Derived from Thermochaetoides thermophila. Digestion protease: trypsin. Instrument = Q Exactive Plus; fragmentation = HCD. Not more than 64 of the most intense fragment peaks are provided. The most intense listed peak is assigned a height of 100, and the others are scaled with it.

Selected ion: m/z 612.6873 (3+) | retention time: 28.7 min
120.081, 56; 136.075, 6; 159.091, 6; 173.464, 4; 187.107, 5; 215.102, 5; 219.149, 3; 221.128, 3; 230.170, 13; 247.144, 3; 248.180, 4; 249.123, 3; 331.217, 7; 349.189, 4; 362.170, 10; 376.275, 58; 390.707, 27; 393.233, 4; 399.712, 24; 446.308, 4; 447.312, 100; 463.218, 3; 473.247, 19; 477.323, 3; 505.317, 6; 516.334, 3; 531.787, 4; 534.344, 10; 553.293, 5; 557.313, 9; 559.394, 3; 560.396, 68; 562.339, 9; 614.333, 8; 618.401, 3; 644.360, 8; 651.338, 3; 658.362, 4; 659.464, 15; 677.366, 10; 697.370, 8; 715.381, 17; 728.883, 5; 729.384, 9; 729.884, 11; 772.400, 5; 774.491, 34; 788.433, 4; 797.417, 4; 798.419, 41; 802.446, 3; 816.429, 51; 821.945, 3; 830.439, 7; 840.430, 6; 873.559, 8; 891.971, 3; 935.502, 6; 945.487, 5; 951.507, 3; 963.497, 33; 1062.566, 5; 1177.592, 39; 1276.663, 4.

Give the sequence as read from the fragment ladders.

A neutral mass of 1835.040 Da follows from the precursor at m/z 612.6873 with charge 3+.

y series read C-terminus first; origin at water plus a proton (19.018):
y1 376.275: +357.257 = K(+229.16)
y2 447.312: +71.037 = A
y3 560.396: +113.084 = L/I
y4 659.464: +99.068 = V
y5 774.491: +115.027 = D
y6 873.559: +99.068 = V
The gap from the last y ion to the whole peptide (MH+) is 962.49, which corresponds to an unresolved gap

In the b series, reading runs from the N-terminus and begins at a proton (1.007):
b1 331.217: +330.210 = T with the terminal +229.16
b3 557.313: +226.096 = tentatively E + P, order unknown
b4 614.333: +57.020 = G
b5 715.381: +101.048 = T
b6 816.429: +101.048 = T
b7 963.497: +147.068 = F
b8 1062.566: +99.069 = V
b9 1177.592: +115.026 = D
b10 1276.663: +99.071 = V
From the last b ion up to MH+ less water: 541.37 = an unresolved gap

What the steps support is [TMT6plex]-T[gap 226.096]GTTFVDVLAK[TMT6plex]; they leave the rest open. Any L could be I.

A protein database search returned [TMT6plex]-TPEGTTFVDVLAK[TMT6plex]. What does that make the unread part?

226.096 Da is PE, whose residues add up to 226.095.
Peptide mass: 1835.045 Da (calculated).

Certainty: firm, 99%
Labelled peaks:
- 120.081: imm(F)
- 187.107: VD-CO internal
- 215.102: VD internal
- 219.149: FV-CO internal
- 221.128: TF-CO internal
- 230.170: cleaved tag
- 247.144: FV internal
- 249.123: TF internal
- 331.217: b1
- 362.170: FVD internal
- 376.275: y1
- 447.312: y2
- 463.218: TFVD internal
- 557.313: b3
- 560.396: y3
- 614.333: b4
- 659.464: y4
- 697.370: b5-H2O
- 715.381: b5
- 774.491: y5
- 788.433: a6
- 798.419: b6-H2O
- 816.429: b6
- 873.559: y6
- 935.502: a7
- 945.487: b7-H2O
- 963.497: b7
- 1062.566: b8
- 1177.592: b9
- 1276.663: b10